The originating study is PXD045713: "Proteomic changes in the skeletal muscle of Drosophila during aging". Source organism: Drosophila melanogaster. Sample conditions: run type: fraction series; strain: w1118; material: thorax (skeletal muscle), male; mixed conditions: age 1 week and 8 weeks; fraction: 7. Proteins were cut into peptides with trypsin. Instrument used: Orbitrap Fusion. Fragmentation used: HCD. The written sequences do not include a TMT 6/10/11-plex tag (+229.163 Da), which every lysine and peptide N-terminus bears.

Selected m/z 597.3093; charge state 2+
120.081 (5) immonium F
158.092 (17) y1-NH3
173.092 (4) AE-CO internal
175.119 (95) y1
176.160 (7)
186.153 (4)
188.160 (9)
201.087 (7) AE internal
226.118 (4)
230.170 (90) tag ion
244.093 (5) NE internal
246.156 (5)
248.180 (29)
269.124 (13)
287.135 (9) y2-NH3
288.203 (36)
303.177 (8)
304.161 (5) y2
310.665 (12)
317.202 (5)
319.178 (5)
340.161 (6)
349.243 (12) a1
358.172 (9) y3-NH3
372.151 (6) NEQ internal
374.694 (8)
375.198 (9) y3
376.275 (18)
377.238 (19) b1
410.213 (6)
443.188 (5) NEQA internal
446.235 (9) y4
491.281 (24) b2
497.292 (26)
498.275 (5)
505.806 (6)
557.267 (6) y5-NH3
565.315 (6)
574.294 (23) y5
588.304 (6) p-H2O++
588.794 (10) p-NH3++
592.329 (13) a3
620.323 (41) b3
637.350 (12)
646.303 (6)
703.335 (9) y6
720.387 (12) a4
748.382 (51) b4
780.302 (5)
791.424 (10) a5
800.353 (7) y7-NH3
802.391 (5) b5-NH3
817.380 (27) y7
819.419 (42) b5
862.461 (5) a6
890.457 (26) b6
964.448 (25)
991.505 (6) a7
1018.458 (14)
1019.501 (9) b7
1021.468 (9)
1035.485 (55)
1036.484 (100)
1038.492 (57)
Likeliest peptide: FNEQAAER 0.99
Molecular formula: C48[13C]4H81N14[15N]O17 | Backbone bonds with an ion: 7 of 7 | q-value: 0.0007